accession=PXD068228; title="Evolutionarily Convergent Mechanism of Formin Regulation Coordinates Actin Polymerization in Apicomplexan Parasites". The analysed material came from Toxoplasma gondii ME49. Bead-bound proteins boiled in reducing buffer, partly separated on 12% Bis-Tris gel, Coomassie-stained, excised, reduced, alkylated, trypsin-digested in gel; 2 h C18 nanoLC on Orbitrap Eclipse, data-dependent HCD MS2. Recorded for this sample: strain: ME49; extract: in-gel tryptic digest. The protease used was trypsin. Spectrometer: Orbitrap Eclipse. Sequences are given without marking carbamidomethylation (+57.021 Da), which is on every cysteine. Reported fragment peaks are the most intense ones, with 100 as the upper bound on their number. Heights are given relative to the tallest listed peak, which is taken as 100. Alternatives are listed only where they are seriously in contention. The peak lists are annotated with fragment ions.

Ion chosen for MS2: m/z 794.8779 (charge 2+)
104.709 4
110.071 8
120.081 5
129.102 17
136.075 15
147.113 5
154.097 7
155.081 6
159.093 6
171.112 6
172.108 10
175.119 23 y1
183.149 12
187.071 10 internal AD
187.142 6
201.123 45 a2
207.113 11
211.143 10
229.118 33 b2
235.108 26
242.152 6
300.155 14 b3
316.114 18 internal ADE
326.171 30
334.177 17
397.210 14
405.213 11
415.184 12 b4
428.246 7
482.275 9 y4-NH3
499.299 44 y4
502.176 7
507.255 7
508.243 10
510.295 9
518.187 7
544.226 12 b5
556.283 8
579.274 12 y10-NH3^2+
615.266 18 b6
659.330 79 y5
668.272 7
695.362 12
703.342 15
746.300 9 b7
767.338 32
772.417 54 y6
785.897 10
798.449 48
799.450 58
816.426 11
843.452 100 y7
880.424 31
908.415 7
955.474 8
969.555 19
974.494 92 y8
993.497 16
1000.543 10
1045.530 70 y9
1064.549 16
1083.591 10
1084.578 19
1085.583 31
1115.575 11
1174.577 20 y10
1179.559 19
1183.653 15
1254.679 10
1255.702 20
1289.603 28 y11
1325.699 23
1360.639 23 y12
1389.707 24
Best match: DIADEAMAICPQVR [99%]
Modifications: only the fixed ones; Chemical formula: C65H109N19O23S2; Monoisotopic mass: 1587.7385 Da; Species: Toxoplasma gondii; Measured neutral mass: 1587.741 Da; Stretches of unproven order: D1-I2, P11-V13